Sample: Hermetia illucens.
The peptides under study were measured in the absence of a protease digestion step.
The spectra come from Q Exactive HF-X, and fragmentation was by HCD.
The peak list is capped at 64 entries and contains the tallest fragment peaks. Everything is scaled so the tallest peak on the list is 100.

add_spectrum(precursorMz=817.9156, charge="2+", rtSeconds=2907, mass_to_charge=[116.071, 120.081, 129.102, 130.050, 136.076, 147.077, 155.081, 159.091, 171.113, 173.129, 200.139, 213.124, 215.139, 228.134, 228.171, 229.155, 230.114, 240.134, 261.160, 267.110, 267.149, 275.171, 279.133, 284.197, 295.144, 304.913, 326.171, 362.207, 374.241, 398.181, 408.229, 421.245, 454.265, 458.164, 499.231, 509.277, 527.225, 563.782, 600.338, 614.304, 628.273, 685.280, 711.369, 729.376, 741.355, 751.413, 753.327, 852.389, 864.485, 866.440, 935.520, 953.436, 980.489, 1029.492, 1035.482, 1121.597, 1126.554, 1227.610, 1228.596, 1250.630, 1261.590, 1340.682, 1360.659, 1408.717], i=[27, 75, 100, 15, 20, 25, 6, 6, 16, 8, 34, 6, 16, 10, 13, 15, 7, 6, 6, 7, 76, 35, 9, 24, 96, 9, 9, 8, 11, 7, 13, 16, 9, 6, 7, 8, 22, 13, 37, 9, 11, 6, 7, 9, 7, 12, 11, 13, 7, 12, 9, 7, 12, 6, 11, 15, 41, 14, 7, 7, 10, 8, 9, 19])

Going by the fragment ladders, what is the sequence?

Precursor record: m/z 817.9156 | charge 2+ | neutral mass 1633.817 Da.

We read the y series from the C-terminus, starting from water plus a proton (19.018):
y1 147.077: +128.059 = Q
y2 275.171: +128.094 = K
y3 374.241: +99.070 = V
y5 600.338: +226.097 = maybe E + P; order not shown
y6 729.376: +129.038 = E
y7 866.440: +137.064 = H
y8 1029.492: +163.052 = Y
y9 1126.554: +97.062 = P
y10 1227.610: +101.056 = T
y11 1340.682: +113.072 = L/I
Whole peptide (MH+) minus the last y ion: 294.14 = tentatively F + F

We read the b series from the N-terminus, starting from a proton (1.007):
b2 295.144: +294.137 = tentatively F + F
b3 408.229: +113.085 = L/I
b4 509.277: +101.048 = T
b? 1261.590: +752.313 = a gap, left open
b? 1360.659: +99.069 = V
Gap from the last b ion to MH+ - H2O: 256.15 = maybe K + Q; order not shown

The steps fix (294.137 Da)LTPYHE(226.097 Da)VKQ, where a mass stands for residues that they leave open. Any L could be I.

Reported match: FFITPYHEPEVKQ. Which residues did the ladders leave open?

- FF: calculated 294.137, observed 294.137
- PE: calculated 226.095, observed 226.097
Whole peptide: calculated 1633.814 Da, measured 1633.817.

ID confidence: confident
Explained peaks: 295.144 [b(2)]; 267.149 [a(2)]; 120.081 [immonium F]; 1126.554 [y(9)]; 600.338 [y(5)]; 275.171 [y(2)]; 147.077 [y(1)]; 527.225 [internal PYHE]; 136.076 [immonium Y]; 215.139 [internal IT]; 130.050 [y(1)-NH3]; 1227.610 [y(10)]; 228.171 [internal VK]; 408.229 [b(3)]; 563.782 [y(9)++]; 866.440 [y(7)]; 374.241 [y(3)]; 1261.590 [b(10)]; 729.376 [y(6)]; 1360.659 [b(11)]; 454.265 [internal PEVK]; 614.304 [y(10)++]; 326.171 [internal PEV]; 362.207 [internal FIT]; 509.277 [b(4)]; 1340.682 [y(11)]; 398.181 [internal PYH]; 711.369 [y(6)-H2O]; 499.231 [internal TPYH]; 267.110 [internal HE]; 1029.492 [y(8)]; 261.160 [internal FI]